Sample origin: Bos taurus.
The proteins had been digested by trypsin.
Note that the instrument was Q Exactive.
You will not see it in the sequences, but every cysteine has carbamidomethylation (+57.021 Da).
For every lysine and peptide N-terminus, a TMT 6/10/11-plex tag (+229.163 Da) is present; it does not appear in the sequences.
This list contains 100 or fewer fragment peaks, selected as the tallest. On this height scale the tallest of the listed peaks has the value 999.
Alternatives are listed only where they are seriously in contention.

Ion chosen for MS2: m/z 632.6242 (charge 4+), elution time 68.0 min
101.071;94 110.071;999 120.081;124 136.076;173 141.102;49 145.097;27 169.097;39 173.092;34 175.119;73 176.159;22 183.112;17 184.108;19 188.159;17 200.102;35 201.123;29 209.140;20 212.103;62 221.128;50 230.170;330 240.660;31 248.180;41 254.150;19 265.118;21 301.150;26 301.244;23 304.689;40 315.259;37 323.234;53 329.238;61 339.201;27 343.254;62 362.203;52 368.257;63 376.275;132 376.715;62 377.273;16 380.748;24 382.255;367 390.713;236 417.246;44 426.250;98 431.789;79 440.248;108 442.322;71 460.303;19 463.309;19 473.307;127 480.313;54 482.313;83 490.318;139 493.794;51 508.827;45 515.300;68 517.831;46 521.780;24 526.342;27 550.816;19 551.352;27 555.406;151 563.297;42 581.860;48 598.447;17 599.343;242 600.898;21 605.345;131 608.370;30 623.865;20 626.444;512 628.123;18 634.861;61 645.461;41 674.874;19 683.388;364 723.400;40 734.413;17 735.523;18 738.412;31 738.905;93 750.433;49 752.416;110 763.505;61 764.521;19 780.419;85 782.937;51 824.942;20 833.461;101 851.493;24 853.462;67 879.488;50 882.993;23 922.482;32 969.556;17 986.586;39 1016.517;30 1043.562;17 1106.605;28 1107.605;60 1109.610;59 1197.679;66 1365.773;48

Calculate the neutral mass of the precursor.
2526.468 Da [(m/z − 1.00728) × 4].

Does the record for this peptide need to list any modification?
No.

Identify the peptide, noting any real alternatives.
1. VILAHVTAQPAPNPEDLKR (confident)

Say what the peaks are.
175.119 [y1 +R], 645.461 [y3 +LK], 323.234 [y3²⁺], 380.748 [y4²⁺ +D], 986.586 [y6 +PE], 493.794 [y6²⁺], 550.816 [y7²⁺ +N], 1197.679 [y8 +P], 599.343 [y8²⁺], 634.861 [y9²⁺ +A], 1365.773 [y10 +P], 683.388 [y10²⁺], 782.937 [y12²⁺ +AQ], 833.461 [y13²⁺ +T], 882.993 [y14²⁺ +V], 329.238 [b1 +V], 442.322 [b2 +I], 555.406 [b3 +L], 626.444 [b4 +A], 763.505 [b5 +H], 382.255 [b5²⁺], 431.789 [b6²⁺ +V], 482.313 [b7²⁺ +T], 517.831 [b8²⁺ +A], 581.860 [b9²⁺ +Q], 969.556 [y6-NH3], 674.874 [y10-NH3²⁺], 738.412 [y11-H2O²⁺], 738.905 [y11-NH3²⁺], 824.942 [y13-NH3²⁺], 473.307 [b7-H2O²⁺], 508.827 [b8-H2O²⁺], 301.244 [a1], 598.447 [a4], 628.123 [precursor-H2O⁴⁺], 141.102 [internal-PA-CO], 145.097 [internal-TA-CO], 169.097 [internal-PA], 173.092 [internal-TA], 183.112 [internal-VT-H2O], 184.108 [internal-PN-CO], 200.102 [internal-AQ], 201.123 [internal-VT], 212.103 [internal-PN], 301.150 [internal-TAQ], 101.071 [Imm-Q], 110.071 [Imm-H], 230.170 [intact tag]

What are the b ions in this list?
b1, b2, b3, b4, b5, b6, b7, b8 and b9.

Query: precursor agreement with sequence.
From the calculated m/z, 632.6245, an error of -0.4 ppm follows.

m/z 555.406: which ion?
Peak m/z 555.406 -> b3: the first 3 residues (VIL), charge 1+.

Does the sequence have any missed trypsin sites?
1, C-terminal to K18.